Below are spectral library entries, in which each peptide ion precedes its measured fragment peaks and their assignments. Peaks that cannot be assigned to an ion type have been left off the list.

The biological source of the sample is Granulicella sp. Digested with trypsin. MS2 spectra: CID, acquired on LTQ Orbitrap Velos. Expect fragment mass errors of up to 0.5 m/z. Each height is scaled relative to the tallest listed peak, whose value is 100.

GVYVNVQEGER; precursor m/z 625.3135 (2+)
320.21 26 b3
361.28 17 y3
391.31 11 a4
419.34 26 b4
420.30 6 b4 iso1
490.39 30 y4
491.28 10 y4 iso1
516.32 22 b5-NH3
517.37 9 b5-NH3 iso1
547.51 92 y9++
600.36 26 y5-H2O
601.31 34 y5-NH3
604.41 12 a6
615.47 23 b6-NH3
618.30 23 y5
717.45 27 y6
718.55 9 y6 iso1
743.47 9 b7-NH3
760.52 8 b7
831.53 100 y7
832.42 38 y7 iso1
889.55 12 b8
930.55 53 y8
931.61 9 y8 iso1
1075.63 16 b10
1093.66 15 y9
1094.57 9 y9 iso1
Probability correct: 99%